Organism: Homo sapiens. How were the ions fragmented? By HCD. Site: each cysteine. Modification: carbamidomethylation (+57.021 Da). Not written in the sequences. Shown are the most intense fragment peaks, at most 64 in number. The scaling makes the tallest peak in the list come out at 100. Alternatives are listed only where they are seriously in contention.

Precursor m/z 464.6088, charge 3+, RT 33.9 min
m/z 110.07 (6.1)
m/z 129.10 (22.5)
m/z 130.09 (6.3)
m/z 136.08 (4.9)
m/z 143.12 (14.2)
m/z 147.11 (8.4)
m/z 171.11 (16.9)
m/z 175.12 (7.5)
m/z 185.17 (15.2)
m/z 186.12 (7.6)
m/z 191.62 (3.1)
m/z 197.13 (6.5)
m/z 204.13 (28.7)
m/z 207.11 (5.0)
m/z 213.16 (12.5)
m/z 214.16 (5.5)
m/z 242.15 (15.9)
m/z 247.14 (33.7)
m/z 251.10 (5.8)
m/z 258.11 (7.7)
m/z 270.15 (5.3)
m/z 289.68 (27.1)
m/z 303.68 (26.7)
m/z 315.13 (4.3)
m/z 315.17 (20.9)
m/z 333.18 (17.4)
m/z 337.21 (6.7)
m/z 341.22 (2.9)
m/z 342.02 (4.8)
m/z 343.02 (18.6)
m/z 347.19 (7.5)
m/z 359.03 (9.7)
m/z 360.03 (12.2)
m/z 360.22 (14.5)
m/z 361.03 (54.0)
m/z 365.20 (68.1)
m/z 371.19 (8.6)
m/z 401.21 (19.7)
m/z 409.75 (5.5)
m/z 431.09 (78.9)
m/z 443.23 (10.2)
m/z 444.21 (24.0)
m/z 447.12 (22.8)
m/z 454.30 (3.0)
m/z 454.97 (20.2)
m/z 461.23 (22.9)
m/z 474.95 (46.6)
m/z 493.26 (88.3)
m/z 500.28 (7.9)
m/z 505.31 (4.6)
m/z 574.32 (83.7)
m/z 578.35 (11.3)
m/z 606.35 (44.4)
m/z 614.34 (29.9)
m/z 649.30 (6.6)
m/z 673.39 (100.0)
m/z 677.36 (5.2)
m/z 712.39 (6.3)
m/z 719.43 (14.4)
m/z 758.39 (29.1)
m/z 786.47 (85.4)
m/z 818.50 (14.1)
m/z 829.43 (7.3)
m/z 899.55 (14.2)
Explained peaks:
m/z 147.11: y1 +K
m/z 204.13: y2 +G
m/z 333.18: y3 +E
m/z 461.23: y4 +Q
m/z 574.32: y5 +L
m/z 673.39: y6 +V
m/z 786.47: y7 +L
m/z 899.55: y8 +I
m/z 365.20: b3 +RAH
m/z 493.26: b4 +Q
m/z 247.14: b4++
m/z 606.35: b5 +I
m/z 303.68: b5++
m/z 719.43: b6 +L
m/z 360.22: b6++
m/z 818.50: b7 +V
m/z 409.75: b7++
m/z 129.10: y1-H2O
m/z 130.09: y1-NH3
m/z 186.12: y2-H2O
m/z 315.17: y3-H2O
m/z 443.23: y4-H2O
m/z 444.21: y4-NH3
m/z 505.31: y9-H2O++
m/z 347.19: b3-H2O
m/z 337.21: a3
m/z 578.35: a5
m/z 185.17: LV-CO internal
m/z 213.16: LV internal
m/z 214.16: QI-CO internal
m/z 242.15: QI internal
m/z 258.11: QE internal
m/z 315.13: QEG internal
m/z 341.22: VLQ internal
m/z 371.19: LQE internal
m/z 454.30: QILV internal
m/z 110.07: imm H
Call: RAHQILVLQEGK
Estimated probability: 0.99
Close rivals: none
Molecular formula: C61H106N20O17; Monoisotopic mass: 1390.8045 Da; Error: +0.1 ppm; Share of listed intensity explained: 65%; Measured neutral mass: 1390.805 Da; Order not shown by the fragments: R1-H3